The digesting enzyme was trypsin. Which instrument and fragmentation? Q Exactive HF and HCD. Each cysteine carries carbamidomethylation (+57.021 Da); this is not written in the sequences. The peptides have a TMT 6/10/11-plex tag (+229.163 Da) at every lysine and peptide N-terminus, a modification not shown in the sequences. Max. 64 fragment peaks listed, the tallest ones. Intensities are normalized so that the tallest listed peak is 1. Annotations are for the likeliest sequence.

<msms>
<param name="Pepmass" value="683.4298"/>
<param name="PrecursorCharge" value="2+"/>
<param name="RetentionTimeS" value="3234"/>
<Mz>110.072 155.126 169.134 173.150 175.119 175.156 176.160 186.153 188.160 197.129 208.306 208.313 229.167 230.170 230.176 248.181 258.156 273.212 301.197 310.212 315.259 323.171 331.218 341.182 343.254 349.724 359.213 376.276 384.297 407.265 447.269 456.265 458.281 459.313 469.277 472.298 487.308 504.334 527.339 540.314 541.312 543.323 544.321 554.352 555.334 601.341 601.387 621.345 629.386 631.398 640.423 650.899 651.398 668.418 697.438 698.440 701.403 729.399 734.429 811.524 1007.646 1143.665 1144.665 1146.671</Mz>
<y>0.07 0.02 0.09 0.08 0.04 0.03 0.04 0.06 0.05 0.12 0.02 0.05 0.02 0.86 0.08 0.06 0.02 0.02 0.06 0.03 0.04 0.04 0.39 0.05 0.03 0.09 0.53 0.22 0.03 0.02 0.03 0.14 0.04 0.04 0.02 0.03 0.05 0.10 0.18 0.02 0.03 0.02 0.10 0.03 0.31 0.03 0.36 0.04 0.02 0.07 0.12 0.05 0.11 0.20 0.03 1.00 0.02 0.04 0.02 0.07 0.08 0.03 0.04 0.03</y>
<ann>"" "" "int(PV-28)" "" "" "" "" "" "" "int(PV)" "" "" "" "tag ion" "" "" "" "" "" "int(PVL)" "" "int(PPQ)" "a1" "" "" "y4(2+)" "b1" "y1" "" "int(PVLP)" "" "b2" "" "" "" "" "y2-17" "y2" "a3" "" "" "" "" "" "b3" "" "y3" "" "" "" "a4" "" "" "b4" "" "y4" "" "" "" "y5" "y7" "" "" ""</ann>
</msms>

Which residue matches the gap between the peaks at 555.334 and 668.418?
Gap 113.084: leucine or isoleucine (L/I), residue mass 113.084.

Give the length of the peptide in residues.
The peptide is 8 residues long.

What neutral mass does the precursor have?
Take the m/z, subtract 1.00728, multiply what remains by 2, and you get 1364.845 Da.

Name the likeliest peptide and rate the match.
EPVLPPQK (confidence 0.99)

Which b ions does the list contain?
b1, b2, b3 and b4.